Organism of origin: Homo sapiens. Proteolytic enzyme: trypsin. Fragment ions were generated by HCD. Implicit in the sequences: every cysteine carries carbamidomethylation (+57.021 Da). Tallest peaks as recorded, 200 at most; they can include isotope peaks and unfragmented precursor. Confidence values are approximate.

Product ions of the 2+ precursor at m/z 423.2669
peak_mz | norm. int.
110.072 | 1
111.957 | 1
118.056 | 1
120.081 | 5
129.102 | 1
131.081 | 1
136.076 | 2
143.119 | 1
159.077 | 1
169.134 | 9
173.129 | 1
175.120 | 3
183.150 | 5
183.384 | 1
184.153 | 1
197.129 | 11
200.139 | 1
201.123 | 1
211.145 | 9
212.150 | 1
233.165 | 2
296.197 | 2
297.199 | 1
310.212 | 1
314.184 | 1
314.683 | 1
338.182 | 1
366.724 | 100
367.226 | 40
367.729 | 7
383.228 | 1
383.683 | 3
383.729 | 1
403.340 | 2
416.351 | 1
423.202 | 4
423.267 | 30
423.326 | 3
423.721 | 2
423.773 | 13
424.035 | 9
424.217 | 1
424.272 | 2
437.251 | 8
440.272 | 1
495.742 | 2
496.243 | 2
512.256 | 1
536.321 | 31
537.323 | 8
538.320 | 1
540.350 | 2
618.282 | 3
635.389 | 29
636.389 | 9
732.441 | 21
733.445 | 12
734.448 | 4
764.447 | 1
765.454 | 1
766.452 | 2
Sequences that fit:
1. IPVVVYR - confident, 99%
Mods: none | Calculated mass: 844.5171 Da | Share of listed intensity explained: 86% | Bond coverage: 6 of 6 | Precursor neutral mass: 844.519 Da
Identified fragments: imm(Y) at 136.076 | internal-PV-CO at 169.134 | y1 at 175.120 | a2 at 183.150 | a2 iso1 at 184.153 | internal-PV at 197.129 | b2 at 211.145 | b2 iso1 at 212.150 | internal-PVV at 296.197 | internal-PVV iso1 at 297.199 | b3 at 310.212 | y2 at 338.182 | y6^2 at 366.724 | y6^2 iso1 at 367.226 | y6^2 iso2 at 367.729 | p^2 at 423.267 | p^2 iso1 at 423.773 | p^2 iso2 at 424.272 | y3 at 437.251 | y4 at 536.321 | y4 iso1 at 537.323 | y5 at 635.389 | y5 iso1 at 636.389 | y6 at 732.441 | y6 iso1 at 733.445 | y6 iso2 at 734.448